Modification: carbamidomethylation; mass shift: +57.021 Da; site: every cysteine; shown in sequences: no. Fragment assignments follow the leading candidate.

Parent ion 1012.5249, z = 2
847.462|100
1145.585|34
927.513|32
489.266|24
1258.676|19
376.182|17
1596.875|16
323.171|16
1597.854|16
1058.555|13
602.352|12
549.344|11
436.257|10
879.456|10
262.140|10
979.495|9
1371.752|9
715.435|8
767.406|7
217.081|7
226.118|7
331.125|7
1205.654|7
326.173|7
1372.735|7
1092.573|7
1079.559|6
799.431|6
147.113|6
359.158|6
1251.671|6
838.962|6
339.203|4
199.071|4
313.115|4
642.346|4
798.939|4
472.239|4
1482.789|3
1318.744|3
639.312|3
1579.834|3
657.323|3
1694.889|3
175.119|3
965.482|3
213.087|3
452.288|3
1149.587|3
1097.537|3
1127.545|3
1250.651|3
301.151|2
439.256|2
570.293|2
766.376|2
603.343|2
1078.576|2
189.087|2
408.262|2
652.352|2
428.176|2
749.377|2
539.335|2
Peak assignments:
  147.113 y1
  189.087 a2
  199.071 b2-H2O
  213.087 internal PD
  217.081 b2
  226.118 internal PQ
  262.140 y2
  313.115 b3-H2O
  323.171 internal PPQ
  326.173 internal PDI
  331.125 b3
  339.203 internal PQL
  359.158 y3-NH3
  376.182 y3
  428.176 b4
  436.257 internal PPQL
  439.256 internal PDII
  452.288 internal PQLL
  472.239 y4-NH3
  489.266 y4
  602.352 y5
  715.435 y6
  766.376 b7
  798.939 y14^2
  847.462 y15^2
  879.456 b8
  927.513 y8
  1058.555 y9
  1097.537 b10
  1145.585 y10
  1258.676 y11
  1371.752 y12
  1482.789 y13-NH3
  1579.834 y14-NH3
  1596.875 y14
Peptide call: DTNPPQLLSMPDIILNDK (confident, 99%)
Chemical formula: C88H146N22O30S | Calculated mass: 2023.0296 Da | Precursor mass error: +2.8 ppm | Bonds covered: 14 of 17 | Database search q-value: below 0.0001 | Organism: Bdellovibrio bacteriovorus | Order taken from the database: D1-T2, P5-Q6, P11-D12

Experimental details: Sample details: organism: Bdellovibrio bacteriovorus; material: cells; extract: whole cell extract; method: Q Exactive, HCD, 120 min gradient. Digestion protease: trypsin. Precursors were fragmented using HCD.